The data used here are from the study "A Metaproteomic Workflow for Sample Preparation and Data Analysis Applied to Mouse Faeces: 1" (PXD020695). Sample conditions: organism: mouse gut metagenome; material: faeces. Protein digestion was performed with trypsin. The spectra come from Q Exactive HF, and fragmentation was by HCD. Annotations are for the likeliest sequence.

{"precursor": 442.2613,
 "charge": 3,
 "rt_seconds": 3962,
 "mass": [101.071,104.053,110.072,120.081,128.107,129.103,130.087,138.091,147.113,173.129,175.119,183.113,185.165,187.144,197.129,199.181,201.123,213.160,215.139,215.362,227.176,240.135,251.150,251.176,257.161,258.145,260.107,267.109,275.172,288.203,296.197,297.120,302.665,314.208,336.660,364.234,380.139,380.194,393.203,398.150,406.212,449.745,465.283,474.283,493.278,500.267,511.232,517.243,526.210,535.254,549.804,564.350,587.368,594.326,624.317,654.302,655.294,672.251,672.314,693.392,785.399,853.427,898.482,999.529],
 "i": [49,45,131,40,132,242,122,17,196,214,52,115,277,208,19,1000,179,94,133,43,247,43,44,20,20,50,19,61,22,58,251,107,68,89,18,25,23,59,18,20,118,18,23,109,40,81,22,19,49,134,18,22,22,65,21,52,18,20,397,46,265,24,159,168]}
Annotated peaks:
| m/z | ion |
|---|---|
| 101.071 | imm Q |
| 104.053 | imm M |
| 110.072 | imm H |
| 129.103 | y1-H2O |
| 130.087 | y1-NH3 |
| 138.091 | y2^2 |
| 147.113 | y1 |
| 173.129 | internal VT-CO |
| 183.113 | internal VT-H2O |
| 185.165 | internal IV-CO |
| 187.144 | internal TL-CO |
| 197.129 | internal TL-H2O |
| 199.181 | a2 |
| 201.123 | internal VT |
| 213.160 | internal IV |
| 215.139 | internal TL |
| 227.176 | b2 |
| 251.150 | internal LH |
| 257.161 | y2-H2O |
| 258.145 | y2-NH3 |
| 260.107 | internal MQ |
| 267.109 | internal HE |
| 275.172 | y2 |
| 296.197 | internal IVT-H2O |
| 314.208 | internal IVT |
| 336.660 | y5^2 |
| 364.234 | internal LLH |
| 380.139 | internal HEM-H2O |
| 380.194 | internal LHE |
| 393.203 | y6^2 |
| 398.150 | internal HEM |
| 406.212 | y3 |
| 449.745 | y7^2 |
| 465.283 | internal TLLH |
| 493.278 | internal LLHE |
| 500.267 | y8^2 |
| 511.232 | internal LHEM |
| 517.243 | y4-H2O |
| 526.210 | internal HEMQ |
| 535.254 | y4 |
| 549.804 | y9^2 |
| 654.302 | y5-H2O |
| 655.294 | y5-NH3 |
| 672.314 | y5 |
| 785.399 | y6 |
| 898.482 | y7 |
| 999.529 | y8 |
Peptide call: IIVTLLHEMQK
How sure: 0.50
Other possibilities: ILVTLLHEMQK [0.50]
Mass alone cannot separate the I and L versions.